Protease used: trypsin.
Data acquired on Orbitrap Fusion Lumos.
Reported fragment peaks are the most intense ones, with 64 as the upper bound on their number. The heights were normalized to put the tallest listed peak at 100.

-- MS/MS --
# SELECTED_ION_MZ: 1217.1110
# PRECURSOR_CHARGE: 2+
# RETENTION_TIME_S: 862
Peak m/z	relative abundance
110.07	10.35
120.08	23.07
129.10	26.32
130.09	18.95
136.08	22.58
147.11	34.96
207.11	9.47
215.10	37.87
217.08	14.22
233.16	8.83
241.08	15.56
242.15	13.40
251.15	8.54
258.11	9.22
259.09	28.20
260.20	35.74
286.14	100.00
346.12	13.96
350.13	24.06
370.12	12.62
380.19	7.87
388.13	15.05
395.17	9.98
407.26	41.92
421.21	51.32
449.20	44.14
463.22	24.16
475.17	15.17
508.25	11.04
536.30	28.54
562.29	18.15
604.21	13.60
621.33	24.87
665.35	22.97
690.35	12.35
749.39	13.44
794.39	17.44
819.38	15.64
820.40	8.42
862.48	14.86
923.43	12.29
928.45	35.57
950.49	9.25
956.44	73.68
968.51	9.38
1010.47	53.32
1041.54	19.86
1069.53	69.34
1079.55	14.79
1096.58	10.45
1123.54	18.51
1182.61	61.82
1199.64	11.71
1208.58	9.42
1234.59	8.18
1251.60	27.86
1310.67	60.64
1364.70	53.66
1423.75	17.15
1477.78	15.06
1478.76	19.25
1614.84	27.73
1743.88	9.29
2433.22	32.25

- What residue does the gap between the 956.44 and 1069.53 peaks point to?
  Spacing 113.09 -> leucine or isoleucine (L/I), residue mass 113.08.

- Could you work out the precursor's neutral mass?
  The neutral mass is 2432.207 Da, from (m/z − 1.00728) × 2.

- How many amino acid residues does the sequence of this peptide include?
  Residues: 20.

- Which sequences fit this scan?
  VDAYIQEHLLQISEEEEFLK
Match confidence: 99%
Competing matches: none in contention

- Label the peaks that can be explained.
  {"imm. H": 110.07, "imm. F": 120.08, "y(1)-H2O+": 129.10, "y(1)-NH3+": 130.09, "imm. Y": 136.08, "y(1)+": 147.11, "b(2)+": 215.10, "internal-SE": 217.08, "internal-EE-H2O": 241.08, "internal-IQ": 242.15, "internal-HL": 251.15, "internal-QE": 258.11, "internal-EE": 259.09, "y(2)+": 260.20, "b(3)+": 286.14, "internal-SEE": 346.12, "internal-DAY": 350.13, "internal-EEE-H2O": 370.12, "internal-EHL": 380.19, "internal-EEE": 388.13, "internal-QEH": 395.17, "y(3)+": 407.26, "a(4)+": 421.21, "b(4)+": 449.20, "internal-DAYI": 463.22, "internal-SEEE": 475.17, "internal-IQEH": 508.25, "y(4)+": 536.30, "b(5)+": 562.29, "y(5)+": 665.35, "b(6)+": 690.35, "y(6)+": 794.39, "b(7)+": 819.38, "y(7)+": 923.43, "a(8)+": 928.45, "b(8)+": 956.44, "y(8)+": 1010.47, "a(9)+": 1041.54, "b(9)+": 1069.53, "y(9)+": 1123.54, "b(10)+": 1182.61, "precursor-NH3++": 1208.58, "y(10)-NH3+": 1234.59, "y(10)+": 1251.60, "b(11)+": 1310.67, "y(11)+": 1364.70, "b(12)+": 1423.75, "y(12)+": 1477.78, "y(13)+": 1614.84, "y(14)+": 1743.88, "precursor+": 2433.22}

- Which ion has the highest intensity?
  The signal at m/z 286.14 is annotated b(3)+: the first 3 residues (VDA), charge 1+.